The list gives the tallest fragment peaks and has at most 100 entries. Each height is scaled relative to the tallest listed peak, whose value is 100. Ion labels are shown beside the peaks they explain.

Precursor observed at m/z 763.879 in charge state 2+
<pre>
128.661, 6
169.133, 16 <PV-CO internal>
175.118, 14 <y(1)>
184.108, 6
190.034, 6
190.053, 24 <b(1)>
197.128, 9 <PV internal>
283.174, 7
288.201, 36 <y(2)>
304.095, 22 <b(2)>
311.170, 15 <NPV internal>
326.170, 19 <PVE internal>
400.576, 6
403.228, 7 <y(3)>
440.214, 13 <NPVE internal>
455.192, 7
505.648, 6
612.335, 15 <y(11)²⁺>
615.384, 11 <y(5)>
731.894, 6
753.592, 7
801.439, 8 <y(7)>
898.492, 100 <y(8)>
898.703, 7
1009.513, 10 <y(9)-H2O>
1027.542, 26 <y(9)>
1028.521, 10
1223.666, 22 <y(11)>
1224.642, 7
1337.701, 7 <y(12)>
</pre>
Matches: {"[Acetyl]-M[Oxidation]NPVEPADLVDIR": 0.99}
Modified residues: acetylation on the N-terminus and oxidation on M1
Elemental formula: C65H107N17O23S
Share of listed intensity explained: 82%
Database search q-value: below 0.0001
Protein: Signal recognition particle 14 kDa protein (CELE_F25G6.9, O16928)
Precursor neutral mass: 1525.743 Da
Residues the ladder does not order: P3-V4, A7-D8, L9-V10

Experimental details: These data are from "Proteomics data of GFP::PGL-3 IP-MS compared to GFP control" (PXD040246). Sample: Caenorhabditis elegans. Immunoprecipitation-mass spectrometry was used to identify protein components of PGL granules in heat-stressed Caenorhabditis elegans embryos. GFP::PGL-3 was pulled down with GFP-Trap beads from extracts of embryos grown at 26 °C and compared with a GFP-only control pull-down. Sample details: material: embryos; treatment: heat stress (26 °C); extract: GFP-Trap immunoprecipitation. Protein cleavage by trypsin. How were the spectra acquired? On Orbitrap Exploris 480, using HCD.